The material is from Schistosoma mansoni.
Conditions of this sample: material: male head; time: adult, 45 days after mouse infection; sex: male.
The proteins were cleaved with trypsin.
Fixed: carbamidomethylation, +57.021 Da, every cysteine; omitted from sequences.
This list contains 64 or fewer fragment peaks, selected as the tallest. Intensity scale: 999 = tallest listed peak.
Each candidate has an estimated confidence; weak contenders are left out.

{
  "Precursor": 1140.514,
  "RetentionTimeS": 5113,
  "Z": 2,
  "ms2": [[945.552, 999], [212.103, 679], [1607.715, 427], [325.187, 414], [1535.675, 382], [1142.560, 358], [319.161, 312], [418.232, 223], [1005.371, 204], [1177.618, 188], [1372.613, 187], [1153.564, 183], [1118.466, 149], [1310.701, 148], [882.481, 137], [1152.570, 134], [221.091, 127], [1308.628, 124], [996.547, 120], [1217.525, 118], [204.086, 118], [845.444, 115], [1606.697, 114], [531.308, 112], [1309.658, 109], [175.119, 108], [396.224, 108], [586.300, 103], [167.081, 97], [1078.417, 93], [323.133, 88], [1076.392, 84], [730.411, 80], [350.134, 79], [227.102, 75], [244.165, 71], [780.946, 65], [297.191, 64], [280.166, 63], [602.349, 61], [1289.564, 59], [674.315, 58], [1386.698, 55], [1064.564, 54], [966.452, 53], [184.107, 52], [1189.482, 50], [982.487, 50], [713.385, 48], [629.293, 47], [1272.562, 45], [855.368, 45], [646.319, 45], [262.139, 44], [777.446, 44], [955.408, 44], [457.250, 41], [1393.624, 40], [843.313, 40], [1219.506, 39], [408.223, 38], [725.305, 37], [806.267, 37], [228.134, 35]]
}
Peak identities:
ion	m/z
y2 +DK	262.139
y3 +G	319.161
y4 +V	418.232
y5 +L	531.308
y6 +A	602.349
y7 +Q	730.411
y8 +D	845.444
y9 +H	982.487
y12 +TEC	1372.613
y13 +Y	1535.675
y14 +A	1606.697
b2 +YG	221.091
b3 +E	350.134
b6 +PNI	674.315
y7-17	713.385
a6	646.319
internal PNI	325.187
internal PNIA	396.224
Possible identities:
- YGEPNIAYTECHDQALVGDK - secure, 99%
Chemical formula: C98H146N26O35S
Bond coverage: 13 of 19
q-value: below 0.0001
Precursor neutral mass: 2279.013 Da